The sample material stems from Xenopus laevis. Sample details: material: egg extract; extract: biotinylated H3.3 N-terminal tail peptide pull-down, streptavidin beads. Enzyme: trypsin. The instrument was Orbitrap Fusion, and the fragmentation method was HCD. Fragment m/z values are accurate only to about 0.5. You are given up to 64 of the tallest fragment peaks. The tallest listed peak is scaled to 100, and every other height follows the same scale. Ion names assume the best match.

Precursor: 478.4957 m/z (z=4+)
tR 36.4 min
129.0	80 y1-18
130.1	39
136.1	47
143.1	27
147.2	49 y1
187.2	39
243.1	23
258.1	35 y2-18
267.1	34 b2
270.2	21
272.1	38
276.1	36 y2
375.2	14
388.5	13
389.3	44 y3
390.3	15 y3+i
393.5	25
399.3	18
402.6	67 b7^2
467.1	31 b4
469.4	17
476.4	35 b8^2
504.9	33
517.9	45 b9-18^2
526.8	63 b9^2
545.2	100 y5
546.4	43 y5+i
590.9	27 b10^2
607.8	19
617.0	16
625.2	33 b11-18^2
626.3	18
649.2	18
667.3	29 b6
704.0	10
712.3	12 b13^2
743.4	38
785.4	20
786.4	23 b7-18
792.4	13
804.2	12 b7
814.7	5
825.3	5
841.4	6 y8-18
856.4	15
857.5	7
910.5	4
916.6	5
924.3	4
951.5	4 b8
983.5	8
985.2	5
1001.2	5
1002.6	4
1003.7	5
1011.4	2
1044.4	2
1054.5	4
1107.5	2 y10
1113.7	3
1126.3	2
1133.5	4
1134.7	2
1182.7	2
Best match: HEEAISHFTQSVGVIEK 0.99
Formula: C84H131N23O28
Theoretical neutral mass: 1909.9534 Da
Precursor error: +0.2 ppm
Share of listed intensity explained: 58%
Order taken from the database: H1-E2, E3-A4, I5-S6, S11-V12